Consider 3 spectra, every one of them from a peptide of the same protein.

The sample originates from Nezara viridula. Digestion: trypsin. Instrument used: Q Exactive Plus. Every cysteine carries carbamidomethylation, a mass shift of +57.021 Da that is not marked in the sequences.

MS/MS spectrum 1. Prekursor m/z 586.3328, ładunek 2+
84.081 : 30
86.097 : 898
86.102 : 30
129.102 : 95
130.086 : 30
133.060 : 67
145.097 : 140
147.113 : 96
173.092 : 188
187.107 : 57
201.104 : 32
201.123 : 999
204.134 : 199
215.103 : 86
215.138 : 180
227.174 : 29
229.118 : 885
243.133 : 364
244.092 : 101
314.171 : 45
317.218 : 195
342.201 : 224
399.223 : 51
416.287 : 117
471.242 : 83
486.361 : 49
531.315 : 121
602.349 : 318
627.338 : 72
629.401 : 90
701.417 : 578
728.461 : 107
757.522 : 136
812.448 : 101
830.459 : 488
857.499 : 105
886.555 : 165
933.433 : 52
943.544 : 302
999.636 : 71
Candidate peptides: {"DLLEVADVLGK": "near certain, 99%"}
Fragment annotation:
84.081 : 30 (immonium K-NH3)
86.097 : 898 (immonium L/I)
86.102 : 30 (?)
129.102 : 95 (y1-H2O)
130.086 : 30 (y1-NH3)
133.060 : 67 (?)
145.097 : 140 (?)
147.113 : 96 (y1)
173.092 : 188 (?)
187.107 : 57 (y2-NH3)
201.104 : 32 (?)
201.123 : 999 (a2)
204.134 : 199 (y2)
215.103 : 86 (internal DV)
215.138 : 180 (internal LE-CO)
227.174 : 29 (internal LL)
229.118 : 885 (b2)
243.133 : 364 (internal LE)
244.092 : 101 (?)
314.171 : 45 (?)
317.218 : 195 (y3)
342.201 : 224 (b3)
399.223 : 51 (internal ADVL)
416.287 : 117 (y4)
471.242 : 83 (b4)
486.361 : 49 (?)
531.315 : 121 (y5)
602.349 : 318 (y6)
627.338 : 72 (?)
629.401 : 90 (?)
701.417 : 578 (y7)
728.461 : 107 (?)
757.522 : 136 (?)
812.448 : 101 (y8-H2O)
830.459 : 488 (y8)
857.499 : 105 (?)
886.555 : 165 (?)
933.433 : 52 (?)
943.544 : 302 (y9)
999.636 : 71 (?)
Another precursor seems to contribute: TAIESAILLLK (2+), giving 173.092 = b2, 486.361 = y4, 757.522 = y7, 886.555 = y8, 999.636 = y9

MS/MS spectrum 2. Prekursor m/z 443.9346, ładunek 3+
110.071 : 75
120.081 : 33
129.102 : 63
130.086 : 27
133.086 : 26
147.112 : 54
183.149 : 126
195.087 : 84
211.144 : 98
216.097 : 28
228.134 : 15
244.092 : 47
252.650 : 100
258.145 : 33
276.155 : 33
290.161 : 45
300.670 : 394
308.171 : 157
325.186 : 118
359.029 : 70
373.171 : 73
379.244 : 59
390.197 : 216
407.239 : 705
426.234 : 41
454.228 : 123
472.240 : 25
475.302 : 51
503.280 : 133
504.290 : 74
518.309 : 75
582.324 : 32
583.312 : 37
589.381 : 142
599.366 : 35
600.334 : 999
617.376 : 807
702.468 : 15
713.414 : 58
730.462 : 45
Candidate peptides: {"HGLVPLIPLNEK": "near certain, 99%"}
Fragment annotation:
110.071 : 75 (immonium H)
120.081 : 33 (?)
129.102 : 63 (y1-H2O)
130.086 : 27 (y1-NH3)
133.086 : 26 (?)
147.112 : 54 (y1)
183.149 : 126 (internal PL-CO)
195.087 : 84 (b2)
211.144 : 98 (internal PL)
216.097 : 28 (internal NE-CO)
228.134 : 15 (internal LN)
244.092 : 47 (internal NE)
252.650 : 100 (b5++)
258.145 : 33 (y2-H2O)
276.155 : 33 (y2)
290.161 : 45 (b3-H2O)
300.670 : 394 (y5++)
308.171 : 157 (b3)
325.186 : 118 (internal PLN)
359.029 : 70 (?)
373.171 : 73 (y3-NH3)
379.244 : 59 (a4)
390.197 : 216 (y3)
407.239 : 705 (b4)
426.234 : 41 (?)
454.228 : 123 (internal PLNE)
472.240 : 25 (?)
475.302 : 51 (?)
503.280 : 133 (y4)
504.290 : 74 (b5)
518.309 : 75 (?)
582.324 : 32 (y5-H2O)
583.312 : 37 (y5-NH3)
589.381 : 142 (a6)
599.366 : 35 (b6-H2O)
600.334 : 999 (y5)
617.376 : 807 (b6)
702.468 : 15 (a7)
713.414 : 58 (y6)
730.462 : 45 (b7)

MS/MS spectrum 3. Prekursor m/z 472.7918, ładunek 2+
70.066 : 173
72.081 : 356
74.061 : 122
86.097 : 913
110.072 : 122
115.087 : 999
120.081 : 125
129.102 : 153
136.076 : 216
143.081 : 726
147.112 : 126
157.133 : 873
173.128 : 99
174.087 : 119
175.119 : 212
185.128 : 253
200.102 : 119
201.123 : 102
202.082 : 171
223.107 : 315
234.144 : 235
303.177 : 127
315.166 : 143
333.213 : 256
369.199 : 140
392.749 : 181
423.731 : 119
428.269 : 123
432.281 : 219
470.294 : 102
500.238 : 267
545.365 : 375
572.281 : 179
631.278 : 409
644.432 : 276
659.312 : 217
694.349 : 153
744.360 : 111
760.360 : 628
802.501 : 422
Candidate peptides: {"AAGTVIVVSK": "near certain, 99%"}
Fragment annotation:
70.066 : 173 (?)
72.081 : 356 (immonium V)
74.061 : 122 (immonium T)
86.097 : 913 (immonium L/I)
110.072 : 122 (?)
115.087 : 999 (a2)
120.081 : 125 (?)
129.102 : 153 (y1-H2O)
136.076 : 216 (?)
143.081 : 726 (b2)
147.112 : 126 (y1)
157.133 : 873 (?)
173.128 : 99 (internal TV-CO)
174.087 : 119 (?)
175.119 : 212 (?)
185.128 : 253 (?)
200.102 : 119 (b3)
201.123 : 102 (internal TV)
202.082 : 171 (?)
223.107 : 315 (?)
234.144 : 235 (y2)
303.177 : 127 (?)
315.166 : 143 (?)
333.213 : 256 (y3)
369.199 : 140 (?)
392.749 : 181 (y8-H2O++)
423.731 : 119 (?)
428.269 : 123 (y9-H2O++)
432.281 : 219 (y4)
470.294 : 102 (?)
500.238 : 267 (?)
545.365 : 375 (y5)
572.281 : 179 (?)
631.278 : 409 (?)
644.432 : 276 (y6)
659.312 : 217 (?)
694.349 : 153 (?)
744.360 : 111 (?)
760.360 : 628 (?)
802.501 : 422 (y8)

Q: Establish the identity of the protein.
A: GrpE protein homolog (NEZAVI_LOCUS1790, A0A9P0DYV4).

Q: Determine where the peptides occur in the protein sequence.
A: DLLEVADVLGK (132-142), HGLVPLIPLNEK (180-191), AAGTVIVVSK (209-218).

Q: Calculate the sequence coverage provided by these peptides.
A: Out of 238 residues, 33; that is 14%.